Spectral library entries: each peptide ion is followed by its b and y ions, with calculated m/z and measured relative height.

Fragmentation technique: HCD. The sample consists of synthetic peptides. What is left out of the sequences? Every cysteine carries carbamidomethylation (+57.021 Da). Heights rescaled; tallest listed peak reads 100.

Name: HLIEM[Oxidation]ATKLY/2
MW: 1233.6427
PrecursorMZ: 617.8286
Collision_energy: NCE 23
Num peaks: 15
182.081 10 y1
251.150 28 b2
295.165 23 y2
364.234 8 b3
423.260 7 y3
470.750 10 b8++
493.277 3 b4
527.292 100 b9++
711.349 5 b6
742.380 3 y6
812.397 22 b7
871.423 11 y7
940.492 23 b8
984.507 31 y8
1097.591 7 y9

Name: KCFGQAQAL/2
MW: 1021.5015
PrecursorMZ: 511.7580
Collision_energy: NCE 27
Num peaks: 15
132.102 68 y1
203.139 77 y2
289.133 10 b2
311.144 22 b5++
331.198 7 y3
346.663 51 b6++
402.235 5 y4
410.692 24 b7++
436.201 13 b3
446.211 31 b8++
493.223 6 b4
621.281 77 b5
692.318 65 b6
820.377 100 b7
891.414 52 b8

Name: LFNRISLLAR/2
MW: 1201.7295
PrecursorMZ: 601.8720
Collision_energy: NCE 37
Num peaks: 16
175.119 100 y1
246.156 9 y2
261.160 18 b2
359.240 9 y3
414.774 6 y7++
471.796 12 y8++
472.324 3 y4
531.304 15 b4
545.330 3 y9++
559.356 48 y5
644.388 3 b5
672.440 52 y6
731.420 15 b6
844.504 39 b7
957.588 24 b8
1028.625 21 b9

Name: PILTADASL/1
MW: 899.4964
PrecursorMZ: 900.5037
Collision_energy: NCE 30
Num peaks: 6
211.144 100 b2
324.228 75 b3
425.276 40 b4
496.313 17 b5
611.340 49 b6
682.377 20 b7

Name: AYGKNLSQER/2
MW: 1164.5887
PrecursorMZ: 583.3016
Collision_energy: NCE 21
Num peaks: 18
175.119 11 y1
235.108 16 b2
292.129 5 b3
304.162 4 y2
420.224 18 b4
432.220 6 y3
437.741 15 y7++
466.251 100 y8++
519.252 24 y4
534.267 10 b5
547.783 29 y9++
632.336 18 y5
647.351 16 b6
734.383 3 b7
746.379 66 y6
874.474 4 y7
931.496 25 y8
991.484 9 b9

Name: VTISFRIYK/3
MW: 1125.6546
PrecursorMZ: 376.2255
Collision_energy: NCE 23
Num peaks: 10
147.113 7 y1
201.123 14 b2
310.176 4 y2
363.719 2 y5++
407.235 24 y6++
463.777 80 y7++
514.300 100 y8++
579.361 2 y4
726.430 7 y5
813.462 54 y6

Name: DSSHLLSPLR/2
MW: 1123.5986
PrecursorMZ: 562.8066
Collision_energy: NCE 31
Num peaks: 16
175.119 17 y1
288.203 1 y2
385.256 17 y3
418.261 48 y7++
427.157 40 b4
461.777 21 y8++
472.288 51 y4
505.293 16 y9++
540.241 35 b5
585.372 100 y5
653.325 14 b6
698.456 78 y6
740.357 7 b7
835.515 10 y7
922.547 2 y8
950.494 3 b9

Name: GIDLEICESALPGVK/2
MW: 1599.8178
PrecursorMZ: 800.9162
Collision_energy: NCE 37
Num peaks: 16
147.113 5 y1
171.113 17 b2
246.181 4 y2
286.140 37 b3
303.203 7 y3
399.224 5 b4
400.255 100 y4
513.340 9 y5
528.266 5 b5
584.377 3 y6
671.409 7 y7
800.451 6 y8
801.381 2 b7
960.482 13 y9
1073.566 8 y10
1202.609 3 y11

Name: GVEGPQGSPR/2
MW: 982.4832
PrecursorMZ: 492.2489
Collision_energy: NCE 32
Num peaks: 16
157.097 57 b2
175.119 4 y1
272.172 21 y2
286.140 10 b3
321.172 48 y6++
343.161 6 b4
349.683 20 y7++
359.204 14 y3
414.204 21 y8++
416.225 67 y4
463.738 4 y9++
544.284 12 y5
568.273 6 b6
641.337 56 y6
698.358 100 y7
827.401 78 y8

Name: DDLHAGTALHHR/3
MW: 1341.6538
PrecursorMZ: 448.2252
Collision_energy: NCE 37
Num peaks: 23
156.593 4 y2++
175.119 82 y1
225.122 54 y3++
231.061 14 b2
281.664 11 y4++
312.178 93 y2
317.183 11 y5++
367.706 9 y6++
396.217 14 y7++
431.736 18 y8++
449.237 100 y3
481.204 24 b4
500.265 12 y9++
552.241 15 b5
562.321 35 y4
609.263 9 b6
633.358 22 y5
710.310 12 b7
734.406 8 y6
781.348 7 b8
791.427 32 y7
862.464 31 y8
894.432 2 b9

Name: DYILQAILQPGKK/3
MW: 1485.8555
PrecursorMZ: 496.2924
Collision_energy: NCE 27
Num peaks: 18
147.113 10 y1
279.098 68 b2
335.716 3 y6++
392.182 12 b3
392.258 3 y7++
427.777 7 y8++
429.282 44 y4
491.806 33 y9++
505.266 3 b4
548.348 94 y10++
557.341 11 y5
604.890 100 y11++
670.425 38 y6
704.361 7 b6
783.509 22 y7
817.445 5 b7
854.546 44 y8
982.604 16 y9

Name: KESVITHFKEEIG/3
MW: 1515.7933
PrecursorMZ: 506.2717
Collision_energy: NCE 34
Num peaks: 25
189.123 100 y2
258.145 44 b2
329.692 3 b6++
345.177 12 b3
398.222 25 b7++
430.219 34 y7++
444.245 56 b4
471.756 28 b8++
480.743 19 y8++
535.803 19 b9++
537.285 12 y9++
557.329 28 b5
575.304 31 y5
586.819 9 y10++
600.325 28 b10++
630.335 16 y11++
658.377 22 b6
664.846 62 b11++
694.856 9 y12++
722.372 31 y6
795.436 12 b7
859.431 22 y7
942.504 19 b8
960.479 12 y8
1073.563 9 y9

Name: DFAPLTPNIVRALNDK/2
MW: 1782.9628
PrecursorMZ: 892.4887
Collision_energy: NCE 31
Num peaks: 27
147.113 4 y1
262.140 5 y2
263.103 37 b2
334.140 14 b3
376.183 7 y3
431.193 8 b4
489.267 1 y4
544.277 4 b5
560.304 3 y5
570.330 16 y10++
620.854 23 y11++
645.324 8 b6
677.396 3 y12++
716.405 5 y6
725.922 78 y13++
761.441 16 y14++
815.473 8 y7
834.975 4 y15++
928.557 3 y8
1042.600 4 y9
1139.653 100 y10
1224.674 2 b11
1240.701 21 y11
1353.785 6 y12
1408.795 2 b13
1450.838 21 y13
1522.838 2 b14

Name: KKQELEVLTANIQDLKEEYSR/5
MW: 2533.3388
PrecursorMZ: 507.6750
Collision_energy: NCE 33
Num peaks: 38
129.102 100 b2++
175.119 28 y1
257.197 3 b2
262.151 19 y2
314.195 3 b5++
378.716 10 b6++
385.256 3 b3
389.860 1 y9+++
406.201 46 y6++
425.214 34 y3
427.554 4 y10+++
428.250 35 b7++
462.743 51 y7++
484.792 24 b8++
499.287 6 b13+++
514.298 13 b4
520.256 85 y8++
535.316 26 b9++
554.257 43 y4
570.835 24 b10++
584.286 71 y9++
593.648 3 y15+++
627.382 10 b5
627.856 32 b11++
640.828 26 y10++
683.299 93 y5
697.849 19 y11++
733.368 4 y12++
756.425 13 b6
783.892 3 y13++
811.394 31 y6
855.493 16 b7
924.479 15 y7
926.531 3 b16++
968.578 10 b8
1039.505 9 y8
1140.662 3 b10
1167.564 3 y9